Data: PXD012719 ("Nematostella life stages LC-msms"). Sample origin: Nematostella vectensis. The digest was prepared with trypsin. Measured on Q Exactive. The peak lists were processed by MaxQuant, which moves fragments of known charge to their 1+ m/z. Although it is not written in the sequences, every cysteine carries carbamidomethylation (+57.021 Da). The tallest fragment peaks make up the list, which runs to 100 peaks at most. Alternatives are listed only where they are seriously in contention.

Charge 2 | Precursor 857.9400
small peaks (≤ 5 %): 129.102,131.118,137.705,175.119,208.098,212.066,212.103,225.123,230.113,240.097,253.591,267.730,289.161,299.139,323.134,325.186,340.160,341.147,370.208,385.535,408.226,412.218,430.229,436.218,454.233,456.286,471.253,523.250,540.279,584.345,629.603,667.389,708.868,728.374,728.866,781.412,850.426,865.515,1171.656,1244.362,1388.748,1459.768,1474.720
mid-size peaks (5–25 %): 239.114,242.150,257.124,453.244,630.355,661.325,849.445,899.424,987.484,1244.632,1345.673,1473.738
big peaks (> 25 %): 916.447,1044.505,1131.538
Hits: {"IQQTLSGAPGTPNSSTR": "confident"}
Chemical formula: C70H119N23O27 | Calculated mass: 1713.8646 Da | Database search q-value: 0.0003 | From protein: Elongation factor 1-delta (NEMVEDRAFT_v1g219557, A7SYL3) | Residues: 49-65 | Protein's organism: Nematostella vectensis | Neutral mass: 1713.865 Da | Stretches of unproven order: I1-Q2, P9-T11, P12-T16
Identified fragments: 916.447 y9; 1131.538 y12; 1044.505 y11; 242.150 b2; 661.325 y6; 1244.632 y13; 1345.673 y14; 257.124 QQ internal; 987.484 y10; 453.244 b4-H2O; 1473.738 y15; 899.424 y9-NH3; 212.103 PN internal; 175.119 y1; 454.233 b4-NH3; 471.253 b4; 370.208 b3; 781.412 b8-H2O; 230.113 QT internal; 584.345 b5; 225.123 b2-NH3; 430.229 QTLS internal